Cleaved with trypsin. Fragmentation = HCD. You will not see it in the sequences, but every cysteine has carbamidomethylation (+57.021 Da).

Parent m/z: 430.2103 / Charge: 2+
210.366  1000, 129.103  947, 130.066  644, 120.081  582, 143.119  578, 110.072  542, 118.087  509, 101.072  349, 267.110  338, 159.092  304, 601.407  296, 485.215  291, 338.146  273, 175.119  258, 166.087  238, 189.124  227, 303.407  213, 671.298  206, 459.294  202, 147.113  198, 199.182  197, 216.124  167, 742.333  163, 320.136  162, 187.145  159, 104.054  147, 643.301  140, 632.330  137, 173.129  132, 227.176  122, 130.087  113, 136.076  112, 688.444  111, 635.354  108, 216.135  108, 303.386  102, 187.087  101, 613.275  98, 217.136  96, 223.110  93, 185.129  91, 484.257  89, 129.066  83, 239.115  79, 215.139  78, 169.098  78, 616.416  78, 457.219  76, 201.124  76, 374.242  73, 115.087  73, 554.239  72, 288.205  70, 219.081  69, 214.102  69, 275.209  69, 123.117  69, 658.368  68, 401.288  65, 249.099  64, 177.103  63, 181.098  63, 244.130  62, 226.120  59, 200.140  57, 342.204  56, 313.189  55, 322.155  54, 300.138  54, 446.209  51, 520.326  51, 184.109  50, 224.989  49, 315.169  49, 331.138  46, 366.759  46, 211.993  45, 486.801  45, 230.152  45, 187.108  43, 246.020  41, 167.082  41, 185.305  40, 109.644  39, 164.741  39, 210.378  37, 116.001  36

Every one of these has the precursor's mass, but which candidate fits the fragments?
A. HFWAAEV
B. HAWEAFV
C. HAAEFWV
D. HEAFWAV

D, namely HEAFWAV.

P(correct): 95%
Identified fragments: 110.072 [imm. H] | 118.087 [y1] | 120.081 [imm. F] | 159.092 [imm. W] | 189.124 [y2] | 239.115 [a2] | 249.099 [b2-H2O] | 267.110 [b2] | 320.136 [b3-H2O] | 338.146 [b3] | 457.219 [a4] | 485.215 [b4] | 643.301 [a5] | 671.298 [b5] | 742.333 [b6]